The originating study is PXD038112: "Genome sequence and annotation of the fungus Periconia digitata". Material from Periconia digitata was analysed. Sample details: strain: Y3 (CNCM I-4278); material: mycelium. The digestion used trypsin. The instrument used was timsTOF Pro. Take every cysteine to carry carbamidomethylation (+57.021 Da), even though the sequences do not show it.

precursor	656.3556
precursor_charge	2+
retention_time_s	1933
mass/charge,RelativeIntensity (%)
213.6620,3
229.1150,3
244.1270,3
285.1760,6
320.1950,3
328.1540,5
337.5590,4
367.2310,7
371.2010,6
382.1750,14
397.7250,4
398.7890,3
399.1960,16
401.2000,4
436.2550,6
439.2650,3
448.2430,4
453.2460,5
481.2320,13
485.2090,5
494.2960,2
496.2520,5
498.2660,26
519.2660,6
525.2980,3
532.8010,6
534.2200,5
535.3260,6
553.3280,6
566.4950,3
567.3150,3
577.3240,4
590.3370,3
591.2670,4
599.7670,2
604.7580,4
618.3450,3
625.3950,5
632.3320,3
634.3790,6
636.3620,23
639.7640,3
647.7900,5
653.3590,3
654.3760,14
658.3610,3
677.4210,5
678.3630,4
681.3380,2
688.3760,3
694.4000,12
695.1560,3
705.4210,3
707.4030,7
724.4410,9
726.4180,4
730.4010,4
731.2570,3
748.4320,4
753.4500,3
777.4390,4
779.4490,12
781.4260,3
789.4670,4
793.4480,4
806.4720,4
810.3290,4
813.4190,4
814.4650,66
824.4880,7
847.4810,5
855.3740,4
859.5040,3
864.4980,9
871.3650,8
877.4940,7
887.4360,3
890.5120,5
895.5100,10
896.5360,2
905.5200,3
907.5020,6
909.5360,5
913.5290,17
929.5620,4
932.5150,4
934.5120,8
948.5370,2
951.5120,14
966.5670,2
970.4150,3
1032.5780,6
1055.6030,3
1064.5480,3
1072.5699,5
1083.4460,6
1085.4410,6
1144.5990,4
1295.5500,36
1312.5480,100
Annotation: 448.24 (y5), 618.35 (y7 +VA), 814.47 (y9 +PV), 913.53 (y10 +V), 1055.60 (y12 +AA), 399.20 (b5), 498.27 (b6 +V), 694.40 (b8 +PV), 793.45 (b9 +V), 864.50 (b10 +A), 951.51 (b11 +S), 244.13 (y3-H2O), 895.51 (y10-H2O), 966.57 (y11-H2O), 382.18 (b5-NH3), 481.23 (b6-NH3), 847.48 (b10-NH3), 934.51 (b11-NH3), 1032.58 (b12-H2O), 371.20 (a5), 367.23 (int AVPV)
Shortlist:
1. ANAAAVPVVASVTAA - 99%
Precursor mass error: -17.3 ppm
Explained intensity: 33%
Cleavages seen: 7 of 14
Order taken from the database: A1-A3, P7-V8, V12-A15